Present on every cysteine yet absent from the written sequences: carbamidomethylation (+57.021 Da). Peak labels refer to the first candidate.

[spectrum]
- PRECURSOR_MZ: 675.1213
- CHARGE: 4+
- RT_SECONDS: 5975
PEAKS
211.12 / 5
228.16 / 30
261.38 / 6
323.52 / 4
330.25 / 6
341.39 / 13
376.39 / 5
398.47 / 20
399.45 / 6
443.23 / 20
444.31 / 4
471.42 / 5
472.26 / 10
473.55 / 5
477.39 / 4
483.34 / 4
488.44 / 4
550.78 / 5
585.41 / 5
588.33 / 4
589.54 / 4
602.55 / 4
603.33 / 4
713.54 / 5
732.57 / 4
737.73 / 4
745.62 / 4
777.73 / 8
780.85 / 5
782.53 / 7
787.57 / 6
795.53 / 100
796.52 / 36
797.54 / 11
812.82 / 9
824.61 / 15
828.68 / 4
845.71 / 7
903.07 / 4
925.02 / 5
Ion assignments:
b_2: 228.16
b_3: 341.39
y_6 2+: 398.47
b_4-NH3: 471.42
y_3: 472.26
b_4: 488.44
b_5: 603.33
y_11 2+: 713.54
y_12 2+: 777.73
y_6: 795.53
y_6 iso1: 796.52
y_20 3+: 824.61
What it could be:
#1 INLFDTPLETQYVRLVPIICHR (90%)
Modifications: only the fixed ones
Formula: C123H197N33O33S
Calculated mass: 2696.4472 Da
Precursor mass error: +3.3 ppm
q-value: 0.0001
Residues whose order the peaks leave open: I1-N2, T6-T10, Y12-V16, P17-I19, C20-R22

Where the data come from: The sample analysed here came from Bos taurus. Conditions of this sample: material: follicular fluid extracellular vesicles; setting: small antral follicles 3-6 mm; extract: SDS-PAGE 10 bands, in-gel trypsin digest. Digestion was done with trypsin. Spectrometer: LTQ Orbitrap Velos. MS2 resolution: low (0.5 m/z tolerance).